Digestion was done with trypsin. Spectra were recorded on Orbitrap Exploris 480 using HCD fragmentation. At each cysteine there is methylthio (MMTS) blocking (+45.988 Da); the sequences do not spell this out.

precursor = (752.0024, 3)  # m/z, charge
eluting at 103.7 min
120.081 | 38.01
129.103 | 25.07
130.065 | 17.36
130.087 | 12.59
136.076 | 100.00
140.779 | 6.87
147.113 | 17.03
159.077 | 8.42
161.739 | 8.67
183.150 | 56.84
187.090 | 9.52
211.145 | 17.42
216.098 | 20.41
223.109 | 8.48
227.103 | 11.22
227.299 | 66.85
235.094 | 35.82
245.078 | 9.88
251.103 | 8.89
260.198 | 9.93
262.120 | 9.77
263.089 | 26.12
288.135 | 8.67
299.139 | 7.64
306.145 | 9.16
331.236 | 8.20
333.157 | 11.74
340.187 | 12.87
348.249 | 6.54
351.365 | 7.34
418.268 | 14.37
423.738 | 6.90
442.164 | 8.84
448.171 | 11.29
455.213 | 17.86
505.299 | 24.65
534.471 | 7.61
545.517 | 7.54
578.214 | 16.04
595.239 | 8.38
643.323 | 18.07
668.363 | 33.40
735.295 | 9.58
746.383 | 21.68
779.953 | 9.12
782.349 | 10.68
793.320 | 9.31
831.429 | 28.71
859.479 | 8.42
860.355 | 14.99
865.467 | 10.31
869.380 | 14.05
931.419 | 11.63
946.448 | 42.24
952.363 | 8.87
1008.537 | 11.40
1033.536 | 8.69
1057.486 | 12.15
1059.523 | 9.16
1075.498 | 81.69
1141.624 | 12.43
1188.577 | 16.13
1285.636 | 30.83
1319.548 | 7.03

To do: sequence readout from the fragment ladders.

For the precursor at m/z 752.0024 in charge state 3+, the neutral mass is 2252.985 Da.

The y-ion series, read from the C-terminus, with a start of 19.018 (water plus a proton):
y1 147.113: +128.095 = K
y2 260.198: +113.085 = L/I
y3 331.236: +71.038 = A
y4 418.268: +87.032 = S
y5 505.299: +87.031 = S
y6 668.363: +163.064 = Y
y7 831.429: +163.066 = Y
y8 946.448: +115.019 = D
y9 1075.498: +129.050 = E
y10 1188.577: +113.079 = L/I
y11 1285.636: +97.059 = P
Last y -> MH+ (whole peptide): 968.36 = a gap, left open

From the N-terminus, the b series, with one proton (1.007) as its origin:
b2 263.089: +262.082 = maybe C(+45.99) + L/I, or D + F, or D + M(+15.99), or M + M; order not shown
b4 448.171: +185.082 = maybe A + N, or G + Q; order not shown
b5 595.239: +147.068 = F

Across the two ladders, b 595.239 to the complement of y 1285.636: 374.12 = a gap, left open

Putting the steps together: [262.082][185.082]F[374.12]PLEDYYSSALK. This is not a full sequence. Read L as L or I.

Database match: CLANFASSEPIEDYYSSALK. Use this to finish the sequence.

Gap 262.082 -> C[+45.9877]L (262.081)
Gap 185.082 -> AN (185.080)
Gap 374.12 -> ASSE (374.144)
Whole peptide: calculated 2252.997 Da, measured 2252.985.

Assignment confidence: fairly high, 90%
Explained peaks:
147.113 y(1)
260.198 y(2)
331.236 y(3)
418.268 y(4)
505.299 y(5)
668.363 y(6)
831.429 y(7)
946.448 y(8)
1075.498 y(9)
1188.577 y(10)
1285.636 y(11)
643.323 y(11)++
263.089 b(2)
448.171 b(4)
595.239 b(5)
129.103 y(1)-H2O
130.087 y(1)-NH3
1057.486 y(9)-H2O
245.078 b(2)-H2O
578.214 b(5)-NH3
735.295 b(7)-H2O
952.363 b(9)-NH3
235.094 a(2)
159.077 AS internal
183.150 PI-CO internal
211.145 PI internal
223.109 YS-CO internal
227.103 EP internal
251.103 YS internal
262.120 NF internal
288.135 FAS-H2O internal
306.145 FAS internal
333.157 ANF internal
340.187 EPI internal
442.164 DYY internal
455.213 PIED internal
120.081 F immonium
136.076 Y immonium